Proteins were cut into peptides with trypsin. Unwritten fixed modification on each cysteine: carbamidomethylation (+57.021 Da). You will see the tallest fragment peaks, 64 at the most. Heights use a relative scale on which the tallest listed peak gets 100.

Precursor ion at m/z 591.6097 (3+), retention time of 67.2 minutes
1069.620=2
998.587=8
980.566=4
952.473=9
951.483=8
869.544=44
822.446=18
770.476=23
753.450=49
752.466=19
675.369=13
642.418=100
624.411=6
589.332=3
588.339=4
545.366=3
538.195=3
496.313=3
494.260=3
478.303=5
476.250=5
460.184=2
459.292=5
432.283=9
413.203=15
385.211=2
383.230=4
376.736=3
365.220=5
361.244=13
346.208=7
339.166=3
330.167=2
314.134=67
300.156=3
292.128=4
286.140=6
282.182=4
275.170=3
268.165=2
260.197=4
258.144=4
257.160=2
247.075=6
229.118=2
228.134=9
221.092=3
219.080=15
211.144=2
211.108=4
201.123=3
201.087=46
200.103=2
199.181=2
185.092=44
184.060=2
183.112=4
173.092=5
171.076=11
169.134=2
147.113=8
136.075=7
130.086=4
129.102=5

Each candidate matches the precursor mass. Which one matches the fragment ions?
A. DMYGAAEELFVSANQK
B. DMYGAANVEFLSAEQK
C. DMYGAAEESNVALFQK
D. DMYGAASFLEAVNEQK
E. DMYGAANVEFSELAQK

The answer is E, DMYGAANVEFSELAQK.

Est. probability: 99%
Fragment ions: y1-H2O+ (129.102); y1-NH3+ (130.086); immonium Y (136.075); y1+ (147.113); a2+ (219.080); b2+ (247.075); y2-H2O+ (257.160); y2-NH3+ (258.144); y2+ (275.170); y3+ (346.208); y4+ (459.292); y8++ (476.250); b5+ (538.195); y5+ (588.339); y6+ (675.369); y7+ (822.446); y8+ (951.483)